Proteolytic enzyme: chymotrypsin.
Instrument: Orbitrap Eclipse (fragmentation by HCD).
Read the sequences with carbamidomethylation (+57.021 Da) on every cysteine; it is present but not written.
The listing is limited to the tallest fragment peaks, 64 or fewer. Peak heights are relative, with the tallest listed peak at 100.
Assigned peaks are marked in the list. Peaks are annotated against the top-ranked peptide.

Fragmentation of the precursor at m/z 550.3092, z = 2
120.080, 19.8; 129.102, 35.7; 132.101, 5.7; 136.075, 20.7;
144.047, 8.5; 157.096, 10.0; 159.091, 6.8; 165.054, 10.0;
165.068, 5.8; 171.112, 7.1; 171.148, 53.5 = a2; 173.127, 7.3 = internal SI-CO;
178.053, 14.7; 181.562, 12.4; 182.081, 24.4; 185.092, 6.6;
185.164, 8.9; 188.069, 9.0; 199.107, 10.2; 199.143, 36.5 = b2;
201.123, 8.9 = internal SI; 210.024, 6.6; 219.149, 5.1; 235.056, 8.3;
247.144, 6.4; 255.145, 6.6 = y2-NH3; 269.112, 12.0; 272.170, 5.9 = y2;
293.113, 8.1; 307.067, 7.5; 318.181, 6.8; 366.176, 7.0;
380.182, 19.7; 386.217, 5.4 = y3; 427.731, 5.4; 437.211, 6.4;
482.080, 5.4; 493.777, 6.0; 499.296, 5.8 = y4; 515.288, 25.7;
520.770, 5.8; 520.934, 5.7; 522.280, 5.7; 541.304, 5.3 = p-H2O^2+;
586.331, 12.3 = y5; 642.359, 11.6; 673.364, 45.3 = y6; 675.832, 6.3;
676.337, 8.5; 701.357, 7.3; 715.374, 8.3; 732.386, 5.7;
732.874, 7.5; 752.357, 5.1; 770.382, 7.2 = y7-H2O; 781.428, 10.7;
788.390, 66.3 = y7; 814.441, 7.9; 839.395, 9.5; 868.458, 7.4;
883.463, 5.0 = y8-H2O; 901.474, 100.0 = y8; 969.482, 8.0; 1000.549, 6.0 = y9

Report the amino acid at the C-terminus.
Arginine, R.

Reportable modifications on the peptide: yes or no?
Negative.

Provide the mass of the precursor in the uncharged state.
Neutral mass = 2 × (m/z − 1.00728) = 1098.604 Da.

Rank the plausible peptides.
1. VVIDSSINPR (0.99)

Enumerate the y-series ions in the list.
y2, y3, y4, y5, y6, y7, y8 and y9.

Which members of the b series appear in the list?
b2.

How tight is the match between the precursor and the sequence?
The calculated m/z comes out at 550.3089, for an error of +0.5 ppm.

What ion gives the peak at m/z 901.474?
For m/z 901.474, the assignment is y8: the last 8 residues (IDSSINPR), charge 1+.